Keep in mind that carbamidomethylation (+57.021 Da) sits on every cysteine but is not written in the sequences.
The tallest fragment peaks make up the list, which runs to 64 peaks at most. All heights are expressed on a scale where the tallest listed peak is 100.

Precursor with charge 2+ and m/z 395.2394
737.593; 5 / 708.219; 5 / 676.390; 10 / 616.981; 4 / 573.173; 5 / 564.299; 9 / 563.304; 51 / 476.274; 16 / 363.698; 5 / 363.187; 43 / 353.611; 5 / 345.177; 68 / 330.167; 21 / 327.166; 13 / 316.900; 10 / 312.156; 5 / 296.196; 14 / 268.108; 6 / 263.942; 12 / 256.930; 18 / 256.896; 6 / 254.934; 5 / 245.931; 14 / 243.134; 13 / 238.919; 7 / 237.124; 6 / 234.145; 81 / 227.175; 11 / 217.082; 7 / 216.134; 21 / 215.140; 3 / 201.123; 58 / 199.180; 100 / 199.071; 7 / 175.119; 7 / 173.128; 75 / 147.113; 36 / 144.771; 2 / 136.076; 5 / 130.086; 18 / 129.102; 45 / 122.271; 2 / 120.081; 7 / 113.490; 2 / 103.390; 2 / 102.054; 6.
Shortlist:
1) IISLESK | 0.99
Precursor error: -0.2 ppm | Intensity explained: 82% | Backbone bonds with an ion: 6 of 6 | Residues the ladder does not order: none
What each peak is:
- 147.113: y1
- 234.145: y2
- 363.187: y3
- 476.274: y4
- 563.304: y5
- 676.390: y6
- 227.175: b2
- 129.102: y1-H2O
- 130.086: y1-NH3
- 216.134: y2-H2O
- 345.177: y3-H2O
- 296.196: b3-H2O
- 199.180: a2
- 173.128: int(IS-CO)
- 199.071: int(ES-H2O)
- 201.123: int(IS)
- 215.140: int(LE-CO)
- 217.082: int(ES)
- 243.134: int(LE)
- 312.156: int(SLE-H2O)
- 330.167: int(SLE)
- 102.054: imm. E

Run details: Fragmented using HCD. The sample consists of synthetic peptides.